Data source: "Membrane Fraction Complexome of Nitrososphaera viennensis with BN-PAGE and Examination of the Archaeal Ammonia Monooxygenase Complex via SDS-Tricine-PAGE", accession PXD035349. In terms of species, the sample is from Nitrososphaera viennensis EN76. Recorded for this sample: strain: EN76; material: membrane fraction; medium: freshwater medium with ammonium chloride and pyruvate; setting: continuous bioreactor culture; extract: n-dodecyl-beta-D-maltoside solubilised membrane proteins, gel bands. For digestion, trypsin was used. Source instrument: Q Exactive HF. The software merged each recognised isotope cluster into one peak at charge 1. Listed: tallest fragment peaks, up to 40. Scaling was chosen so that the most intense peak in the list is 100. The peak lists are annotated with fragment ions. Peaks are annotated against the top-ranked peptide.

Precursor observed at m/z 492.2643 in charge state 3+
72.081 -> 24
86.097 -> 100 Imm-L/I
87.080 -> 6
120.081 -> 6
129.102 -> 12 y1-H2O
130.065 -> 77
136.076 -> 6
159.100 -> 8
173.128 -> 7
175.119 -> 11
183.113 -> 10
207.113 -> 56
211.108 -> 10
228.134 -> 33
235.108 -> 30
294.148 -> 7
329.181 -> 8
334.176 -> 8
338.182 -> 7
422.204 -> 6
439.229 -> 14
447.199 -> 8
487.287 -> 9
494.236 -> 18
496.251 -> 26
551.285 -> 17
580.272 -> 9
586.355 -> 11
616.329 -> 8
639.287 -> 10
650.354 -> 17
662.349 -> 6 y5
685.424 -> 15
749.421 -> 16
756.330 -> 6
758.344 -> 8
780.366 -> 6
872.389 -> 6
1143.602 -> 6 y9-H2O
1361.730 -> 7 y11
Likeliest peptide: (+42.01)-ASLEEKIEETRK (low)